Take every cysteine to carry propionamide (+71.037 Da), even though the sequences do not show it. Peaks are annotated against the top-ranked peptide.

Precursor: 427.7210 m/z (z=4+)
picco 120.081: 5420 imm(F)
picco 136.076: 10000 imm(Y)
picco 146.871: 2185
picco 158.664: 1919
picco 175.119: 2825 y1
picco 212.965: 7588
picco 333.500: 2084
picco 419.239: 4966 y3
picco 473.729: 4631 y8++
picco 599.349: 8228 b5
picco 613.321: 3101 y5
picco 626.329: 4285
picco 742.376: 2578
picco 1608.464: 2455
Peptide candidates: {"RILTDYGFEGHPFR": "very likely, 90%"}
Modifications: none; Calculated monoisotopic mass: 1706.8529 Da; Precursor mass error: +1.2 ppm; Intensity explained: 63%; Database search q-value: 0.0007; Taxon: Bos taurus; Order not shown by the fragments: R1-D5, G7-E9, G10-H11, P12-F13

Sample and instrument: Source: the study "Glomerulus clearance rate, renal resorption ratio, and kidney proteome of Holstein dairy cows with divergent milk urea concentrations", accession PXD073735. Sample organism: Bos taurus. Conditions of this sample: strain: German Holstein; material: kidney cortex and medulla; medium: total mixed ration, 15% crude protein. The digestion used trypsin. Recorded on Q Exactive HF.